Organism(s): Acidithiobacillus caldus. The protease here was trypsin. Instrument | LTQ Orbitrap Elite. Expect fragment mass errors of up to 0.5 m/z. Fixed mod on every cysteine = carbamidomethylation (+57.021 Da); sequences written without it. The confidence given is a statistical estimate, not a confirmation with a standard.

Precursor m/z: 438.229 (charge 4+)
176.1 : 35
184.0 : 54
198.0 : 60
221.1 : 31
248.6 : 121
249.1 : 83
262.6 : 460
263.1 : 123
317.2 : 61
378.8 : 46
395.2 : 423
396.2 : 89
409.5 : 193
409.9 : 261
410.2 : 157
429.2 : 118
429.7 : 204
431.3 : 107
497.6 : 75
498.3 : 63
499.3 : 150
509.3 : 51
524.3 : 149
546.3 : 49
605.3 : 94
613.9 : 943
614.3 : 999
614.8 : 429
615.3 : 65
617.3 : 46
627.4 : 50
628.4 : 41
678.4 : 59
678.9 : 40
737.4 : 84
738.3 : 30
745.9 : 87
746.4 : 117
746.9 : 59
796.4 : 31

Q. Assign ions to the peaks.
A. 198.0: b_3^2+, 262.6: b_4^2+, 317.2: y_3, 395.2: b_3, 396.2: b_3 isotope, 409.9: y_11^3+, 431.3: y_4, 524.3: b_4, 546.3: y_5, 613.9: y_11^2+, 617.3: y_6, 678.4: y_12^2+, 745.9: b_13^2+, 746.4: y_7

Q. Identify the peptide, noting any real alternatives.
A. RTHEPIRNEADNGLK
Match probability: 0.99

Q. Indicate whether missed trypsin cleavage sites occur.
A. 2 missed: after R1 and R7.

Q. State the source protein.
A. Peptidyl-prolyl cis-trans isomerase (BAE27_13285, A0A1E7YK11), residues 67 to 81 (shared; other genes: 1).

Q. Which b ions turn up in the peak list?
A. b3, b4 and b13.